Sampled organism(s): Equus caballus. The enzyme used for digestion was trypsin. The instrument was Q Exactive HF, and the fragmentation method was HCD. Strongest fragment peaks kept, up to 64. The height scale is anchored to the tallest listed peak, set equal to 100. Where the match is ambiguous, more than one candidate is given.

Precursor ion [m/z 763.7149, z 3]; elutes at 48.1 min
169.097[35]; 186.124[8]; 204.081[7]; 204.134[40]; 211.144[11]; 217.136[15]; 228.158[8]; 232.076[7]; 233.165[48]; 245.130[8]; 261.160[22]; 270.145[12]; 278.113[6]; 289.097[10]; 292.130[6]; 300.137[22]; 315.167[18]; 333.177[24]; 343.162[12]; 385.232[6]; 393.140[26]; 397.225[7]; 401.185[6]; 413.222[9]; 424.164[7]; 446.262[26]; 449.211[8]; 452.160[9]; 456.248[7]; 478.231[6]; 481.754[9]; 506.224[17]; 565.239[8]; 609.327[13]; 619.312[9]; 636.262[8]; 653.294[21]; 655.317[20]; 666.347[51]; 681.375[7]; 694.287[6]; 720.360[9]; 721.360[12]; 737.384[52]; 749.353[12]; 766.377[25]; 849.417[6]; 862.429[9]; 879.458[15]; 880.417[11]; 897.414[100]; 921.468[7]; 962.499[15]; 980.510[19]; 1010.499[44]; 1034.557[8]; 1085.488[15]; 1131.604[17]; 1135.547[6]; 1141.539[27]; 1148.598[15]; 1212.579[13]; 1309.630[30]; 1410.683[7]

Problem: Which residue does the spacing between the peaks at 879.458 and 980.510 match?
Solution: They sit 101.052 apart, and that matches threonine (T) (residue mass 101.048).

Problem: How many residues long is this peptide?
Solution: 20 residues.

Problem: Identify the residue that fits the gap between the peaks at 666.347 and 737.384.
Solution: Delta = 71.037; match: alanine (A) (residue mass 71.037).

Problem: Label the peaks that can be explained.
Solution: 204.13 y2, 333.18 y3, 446.26 y4, 609.33 y5, 666.35 y6, 737.38 y7, 897.41 y8, 449.21 y8^2, 1010.50 y9, 1141.54 y10, 1212.58 y11, 1309.63 y12, 655.32 y12^2, 1410.68 y13, 261.16 b2, 653.29 b5, 766.38 b6, 879.46 b7, 980.51 b8, 1148.60 b10, 186.12 y2-18, 315.17 y3-18, 720.36 y7-17, 636.26 b5-17, 749.35 b6-17, 862.43 b7-17, 962.50 b8-18, 233.17 a2, 169.10 int. PA, 204.08 int. C(cam)A-28, 217.14 int. MI-28, 232.08 int. C(cam)A, 245.13 int. MI, 270.15 int. TPA, 278.11 int. YN, 289.10 int. C(cam)AG, 292.13 int. AGY, 300.14 int. PAM, 343.16 int. NDL, 393.14 int. YND, 401.19 int. TPAM, 413.22 int. PAMI, 452.16 int. C(cam)AGY, 456.25 int. NDLI, 506.22 int. IYND

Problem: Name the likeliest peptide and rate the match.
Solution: FIYNDLITPAMIC(cam)AGYLEGK - 99%